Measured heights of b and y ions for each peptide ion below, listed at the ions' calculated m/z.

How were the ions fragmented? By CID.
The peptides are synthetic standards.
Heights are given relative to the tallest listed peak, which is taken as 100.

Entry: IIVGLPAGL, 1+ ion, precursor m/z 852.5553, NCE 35
357.213 100 y4
383.265 16 b4
470.297 4 y5
496.349 42 b5
527.319 17 y6
593.402 5 b6
626.387 28 y7
664.439 26 b7
721.461 27 b8
739.471 7 y8

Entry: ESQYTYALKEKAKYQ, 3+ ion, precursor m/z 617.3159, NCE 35
310.140 6 y2
319.187 3 y5(2+)
438.235 1 y3
447.756 9 y7(2+)
504.298 9 y8(2+)
509.272 6 y4
539.816 54 y9(2+)
607.290 4 b10(2+)
621.348 13 y10(2+)
637.367 3 y5
671.872 58 y11(2+)
753.404 100 y12(2+)
766.409 4 y6
770.904 1 b13(2+)
817.433 24 y13(2+)
843.352 9 b7
852.436 5 b14(2+)
860.949 3 y14(2+)

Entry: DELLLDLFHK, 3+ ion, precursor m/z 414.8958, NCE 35
245.077 27 b2
272.666 6 y4(2+)
284.172 2 y2
330.179 4 y5(2+)
358.161 5 b3
386.721 19 y6(2+)
431.240 1 y3
443.263 34 y7(2+)
471.245 2 b4
499.805 100 y8(2+)
564.327 2 y9(2+)
659.351 2 y5
699.356 1 b6
772.435 3 y6

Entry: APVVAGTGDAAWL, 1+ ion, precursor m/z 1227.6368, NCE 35
438.271 4 b5
495.293 1 b6
596.340 3 b7
653.362 2 b8
733.352 2 y7
768.389 17 b9
790.373 12 y8
839.426 23 b10
861.410 10 y9
910.463 58 b11
960.479 10 y10
1096.542 100 b12
1156.600 2 y12

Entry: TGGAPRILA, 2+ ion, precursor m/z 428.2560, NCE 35
159.076 8 b2
203.139 2 y2
216.098 17 b3
285.192 3 y5(2+)
287.135 50 b4
327.190 1 b7(2+)
349.221 2 y7(2+)
377.732 2 y8(2+)
384.188 49 b5
540.289 2 b6
569.377 100 y5
640.414 3 y6
653.373 5 b7
697.436 18 y7
754.457 2 y8
766.457 5 b8

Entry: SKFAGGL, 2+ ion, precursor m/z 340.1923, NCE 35
132.102 17 y1
189.123 13 y2
216.134 66 b2
217.624 5 b4(2+)
246.145 31 y3
317.182 36 y4
363.203 5 b3
434.240 38 b4
464.250 100 y5
491.261 14 b5
548.283 27 b6
592.345 3 y6